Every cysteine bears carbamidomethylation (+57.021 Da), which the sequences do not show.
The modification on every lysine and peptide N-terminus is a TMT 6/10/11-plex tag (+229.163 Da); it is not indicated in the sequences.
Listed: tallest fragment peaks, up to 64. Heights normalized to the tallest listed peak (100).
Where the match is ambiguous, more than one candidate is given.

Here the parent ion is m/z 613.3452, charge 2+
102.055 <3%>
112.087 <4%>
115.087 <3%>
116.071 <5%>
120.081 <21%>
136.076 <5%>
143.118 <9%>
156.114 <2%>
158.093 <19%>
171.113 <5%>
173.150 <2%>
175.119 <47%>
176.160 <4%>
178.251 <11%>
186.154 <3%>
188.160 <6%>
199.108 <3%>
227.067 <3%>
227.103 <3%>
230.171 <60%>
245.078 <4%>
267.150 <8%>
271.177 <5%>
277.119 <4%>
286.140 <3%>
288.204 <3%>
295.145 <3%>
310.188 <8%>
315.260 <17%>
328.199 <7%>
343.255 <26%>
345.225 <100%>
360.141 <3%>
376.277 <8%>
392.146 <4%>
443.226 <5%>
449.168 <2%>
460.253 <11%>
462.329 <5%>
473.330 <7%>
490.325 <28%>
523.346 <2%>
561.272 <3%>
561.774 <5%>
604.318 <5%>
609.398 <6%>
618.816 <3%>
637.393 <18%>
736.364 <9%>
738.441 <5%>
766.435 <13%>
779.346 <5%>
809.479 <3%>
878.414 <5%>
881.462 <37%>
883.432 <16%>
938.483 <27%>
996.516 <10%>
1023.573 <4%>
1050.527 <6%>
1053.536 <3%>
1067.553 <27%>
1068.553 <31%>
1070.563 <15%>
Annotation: imm. E at 102.055 | imm. R-NH3 at 112.087 | imm. F at 120.081 | internal-GL-CO at 143.118 | y1-NH3 at 158.093 | internal-GL at 171.113 | y1 at 175.119 | internal-ED-H2O at 227.067 | whole tag at 230.171 | internal-ED at 245.078 | internal-FF-CO at 267.150 | y2-NH3 at 271.177 | internal-FE at 277.119 | internal-DGL at 286.140 | y2 at 288.204 | internal-FF at 295.145 | a1 at 315.260 | y3-NH3 at 328.199 | b1 at 343.255 | y3 at 345.225 | internal-FED at 392.146 | y4-NH3 at 443.226 | internal-FEDG at 449.168 | y4 at 460.253 | a2 at 462.329 | b2 at 490.325 | a3 at 609.398 | b3 at 637.393 | y6 at 736.364 | a4 at 738.441 | b4 at 766.435 | b5 at 881.462 | y7 at 883.432 | b6 at 938.483
Best candidate: LFFEDGLR
Certainty: 99%
Formula: C55[13C]4H89N12[15N]O15
Mass error: +4.3 ppm
Intensity explained: 72%
Cleavages seen: 7 of 7
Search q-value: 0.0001
Taxon: Desulfitobacterium hafniense
Order not fixed by the main ion series: none

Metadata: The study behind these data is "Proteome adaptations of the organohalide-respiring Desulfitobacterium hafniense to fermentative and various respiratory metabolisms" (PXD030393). Origin (species): Desulfitobacterium hafniense DCB-2. Recorded for this sample: strain: DCB-2; material: cells; extract: OFF-Gel peptide fraction; fraction: 01. The sample was digested using trypsin. Fragment spectra were generated by HCD and measured on Orbitrap Fusion Lumos.